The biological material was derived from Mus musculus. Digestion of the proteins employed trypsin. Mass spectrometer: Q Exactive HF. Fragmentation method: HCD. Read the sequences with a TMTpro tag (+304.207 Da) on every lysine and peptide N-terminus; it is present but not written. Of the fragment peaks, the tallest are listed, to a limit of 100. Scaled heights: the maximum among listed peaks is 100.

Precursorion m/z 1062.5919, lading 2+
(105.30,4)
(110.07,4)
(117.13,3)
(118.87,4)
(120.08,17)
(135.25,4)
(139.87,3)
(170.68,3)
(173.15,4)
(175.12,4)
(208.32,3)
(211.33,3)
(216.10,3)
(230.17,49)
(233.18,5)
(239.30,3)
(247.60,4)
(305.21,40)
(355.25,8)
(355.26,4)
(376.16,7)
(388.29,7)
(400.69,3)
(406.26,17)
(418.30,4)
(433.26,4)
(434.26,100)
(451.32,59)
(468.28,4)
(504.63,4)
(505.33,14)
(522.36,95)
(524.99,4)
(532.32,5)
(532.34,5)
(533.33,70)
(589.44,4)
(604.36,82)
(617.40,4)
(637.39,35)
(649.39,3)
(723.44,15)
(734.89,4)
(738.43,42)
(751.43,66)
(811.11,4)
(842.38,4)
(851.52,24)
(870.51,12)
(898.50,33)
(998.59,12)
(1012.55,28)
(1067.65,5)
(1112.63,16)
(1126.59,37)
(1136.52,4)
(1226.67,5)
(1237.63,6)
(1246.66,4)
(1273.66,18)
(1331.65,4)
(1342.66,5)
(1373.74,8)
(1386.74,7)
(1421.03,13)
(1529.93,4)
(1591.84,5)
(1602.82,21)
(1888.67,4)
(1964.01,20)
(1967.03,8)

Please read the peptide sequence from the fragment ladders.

The precursor m/z of 1062.5919 at charge 2+ translates to a neutral mass of 2123.169 Da.

Starting from water plus a proton (19.018), the y series reads from the C-terminus:
y1 451.32: +432.30 = K(+304.21)
y2 522.36: +71.04 = A
y3 637.39: +115.03 = D
y4 738.43: +101.04 = T
y5 851.52: +113.09 = L/I
y6 998.59: +147.07 = F
y7 1112.63: +114.04 = N
y8 1226.67: +114.04 = N
y9 1373.74: +147.07 = F
y11 1591.84: +218.10 = possibly A + F
Last y ion to MH+: 532.34 = possibly D + L/I, or E + V, after taking off the terminal +304.21

From a start of one proton (1.007), the b ions read from the N-terminal end:
b1 434.26: +433.25 = E with the terminal +304.21
b2 533.33: +99.07 = V
b3 604.36: +71.03 = A
b4 751.43: +147.07 = F
b5 898.50: +147.07 = F
b6 1012.55: +114.05 = N
b7 1126.59: +114.04 = N
b8 1273.66: +147.07 = F
b9 1386.74: +113.08 = L/I
b11 1602.82: +216.08 = possibly C + L/I, or D + T, or E + S
From the final b ion to the whole peptide (MH+ minus water): 503.35 = possibly A + K(+304.21)

Peptide match EVAFFNNFLTDAK; calc. mass 2123.155 Da. The mass differences alone cannot distinguish L from I.

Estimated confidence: confident
Matched peaks:
- 120.08: imm F
- 305.21: whole tag
- 376.16: FNN internal
- 406.26: a1
- 434.26: b1
- 451.32: y1
- 505.33: a2
- 522.36: y2
- 533.33: b2
- 604.36: b3
- 637.39: y3
- 723.44: a4
- 738.43: y4
- 751.43: b4
- 851.52: y5
- 870.51: a5
- 898.50: b5
- 998.59: y6
- 1012.55: b6
- 1112.63: y7
- 1126.59: b7
- 1226.67: y8
- 1273.66: b8
- 1373.74: y9
- 1386.74: b9
- 1591.84: y11
- 1602.82: b11